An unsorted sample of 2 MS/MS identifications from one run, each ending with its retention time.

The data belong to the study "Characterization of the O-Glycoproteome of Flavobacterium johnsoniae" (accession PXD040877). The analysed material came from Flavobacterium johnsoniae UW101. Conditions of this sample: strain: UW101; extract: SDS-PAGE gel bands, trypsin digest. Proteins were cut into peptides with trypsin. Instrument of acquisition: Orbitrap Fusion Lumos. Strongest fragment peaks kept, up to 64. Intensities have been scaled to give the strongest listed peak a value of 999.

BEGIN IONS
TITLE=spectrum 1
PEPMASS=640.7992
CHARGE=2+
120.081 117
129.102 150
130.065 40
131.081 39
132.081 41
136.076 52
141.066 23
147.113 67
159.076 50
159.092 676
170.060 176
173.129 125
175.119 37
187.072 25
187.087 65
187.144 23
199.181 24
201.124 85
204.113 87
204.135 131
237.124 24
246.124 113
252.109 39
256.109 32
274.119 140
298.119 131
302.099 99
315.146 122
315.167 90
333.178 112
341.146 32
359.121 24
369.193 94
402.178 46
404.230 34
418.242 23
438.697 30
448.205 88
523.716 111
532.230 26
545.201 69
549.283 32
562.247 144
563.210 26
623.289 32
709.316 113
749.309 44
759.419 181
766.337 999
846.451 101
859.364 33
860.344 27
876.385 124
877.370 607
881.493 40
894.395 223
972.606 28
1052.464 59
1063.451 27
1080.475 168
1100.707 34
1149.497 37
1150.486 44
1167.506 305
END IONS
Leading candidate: ISWQGFNDEGK (99%)
Matched peaks: 766.337: y7; 159.092: imm W; 877.370: y8-NH3; 1167.506: y10; 894.395: y8; 1080.475: y9; 129.102: y1-H2O; 562.247: y5; 274.119: int(SW); 204.135: y2; 173.129: a2; 876.385: y8-H2O; 315.146: int(WQ); 120.081: imm F; 709.316: y6; 246.124: int(SW-CO); 333.178: y3; 302.099: int(DEG); 369.193: b3-H2O; 315.167: y3-H2O; 448.205: y4; 201.124: b2; 147.113: y1; 159.076: int(EG-CO); 402.178: int(SWQ); 749.309: y7-NH3; 1150.486: y10-NH3; 1149.497: y10-H2O; 256.109: int(SW-H2O); 438.697: y8-H2O^2; 1063.451: y9-NH3; 532.230: y9-NH3^2; 187.072: int(EG); 359.121: int(NDE)
Recorded at 32.3 min

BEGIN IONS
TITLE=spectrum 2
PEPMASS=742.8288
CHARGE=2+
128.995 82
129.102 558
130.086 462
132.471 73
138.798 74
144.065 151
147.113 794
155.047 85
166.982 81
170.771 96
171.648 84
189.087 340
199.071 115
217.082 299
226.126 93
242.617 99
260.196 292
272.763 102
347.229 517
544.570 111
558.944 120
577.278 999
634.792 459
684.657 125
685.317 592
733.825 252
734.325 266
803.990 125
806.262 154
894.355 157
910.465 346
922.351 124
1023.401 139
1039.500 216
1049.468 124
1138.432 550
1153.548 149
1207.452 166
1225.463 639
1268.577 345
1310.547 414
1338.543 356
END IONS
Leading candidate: DTN(deam)NEYREDSLK (99%)
Matched peaks: 577.278: y9^2; 147.113: y1; 1225.463: b10; 685.317: y11^2; 129.102: y1-H2O; 1138.432: b9; 347.229: y3; 130.086: y1-NH3; 634.792: y10^2; 1310.547: a11; 1338.543: b11; 910.465: y7; 1268.577: y10; 189.087: a2; 217.082: b2; 260.196: y2; 734.325: precursor-H2O^2 13C; 733.825: precursor-H2O^2; 1039.500: y8; 1207.452: b10-H2O; 894.355: b7; 1153.548: y9; 1023.401: b8; 199.071: b2-H2O
Recorded at 21.6 min